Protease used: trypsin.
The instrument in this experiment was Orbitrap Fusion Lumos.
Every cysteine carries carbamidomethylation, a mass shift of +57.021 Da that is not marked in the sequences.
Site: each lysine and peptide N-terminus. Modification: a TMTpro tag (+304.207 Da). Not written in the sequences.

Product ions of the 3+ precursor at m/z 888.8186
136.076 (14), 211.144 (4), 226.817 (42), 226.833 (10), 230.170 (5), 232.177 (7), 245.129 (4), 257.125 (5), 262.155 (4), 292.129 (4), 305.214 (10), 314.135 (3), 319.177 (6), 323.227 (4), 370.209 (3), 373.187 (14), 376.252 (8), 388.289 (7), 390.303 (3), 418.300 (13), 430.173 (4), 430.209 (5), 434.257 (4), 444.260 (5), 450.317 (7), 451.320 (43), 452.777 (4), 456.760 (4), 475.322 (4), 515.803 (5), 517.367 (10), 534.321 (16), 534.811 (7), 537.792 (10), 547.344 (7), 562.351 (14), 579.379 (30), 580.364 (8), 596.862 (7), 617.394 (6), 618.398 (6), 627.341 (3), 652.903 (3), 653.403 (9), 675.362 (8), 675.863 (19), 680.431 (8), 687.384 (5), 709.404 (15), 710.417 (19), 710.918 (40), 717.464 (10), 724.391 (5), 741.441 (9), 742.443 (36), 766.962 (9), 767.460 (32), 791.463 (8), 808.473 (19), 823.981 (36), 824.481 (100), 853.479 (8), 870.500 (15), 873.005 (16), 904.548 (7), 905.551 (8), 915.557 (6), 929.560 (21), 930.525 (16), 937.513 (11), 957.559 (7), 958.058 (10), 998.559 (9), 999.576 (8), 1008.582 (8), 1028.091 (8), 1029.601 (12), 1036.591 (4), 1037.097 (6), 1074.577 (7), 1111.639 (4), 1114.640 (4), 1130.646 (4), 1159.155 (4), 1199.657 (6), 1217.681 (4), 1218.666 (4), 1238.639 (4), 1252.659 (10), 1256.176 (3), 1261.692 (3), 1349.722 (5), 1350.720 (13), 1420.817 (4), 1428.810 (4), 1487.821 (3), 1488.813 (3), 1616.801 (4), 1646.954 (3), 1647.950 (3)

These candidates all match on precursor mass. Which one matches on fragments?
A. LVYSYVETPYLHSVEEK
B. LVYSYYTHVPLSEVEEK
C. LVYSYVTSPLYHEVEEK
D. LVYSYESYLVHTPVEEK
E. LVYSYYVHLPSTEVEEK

The answer is C. Series b and y, matched ions: 10 for A, 10 for B, 18 for C, 9 for D and 10 for E.

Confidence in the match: very high, 99%
Explained peaks: y1 (451.320), b4 (767.460), y8(2+) (675.863), y4 (808.473), b5 (930.525), y3 (709.404), Y immonium (136.076), y2-H2O (562.351), b1 (418.300), y8 (1350.720), b6 (1029.601), y5 (937.513), y6(2+) (537.792), b2 (517.367), tag ion (305.214), y2 (580.364), b3 (680.431), y6 (1074.577), b8-H2O (1199.657), y9(2+) (724.391), b7 (1130.646), YHE internal (430.173), b8 (1217.681), a1 (390.303)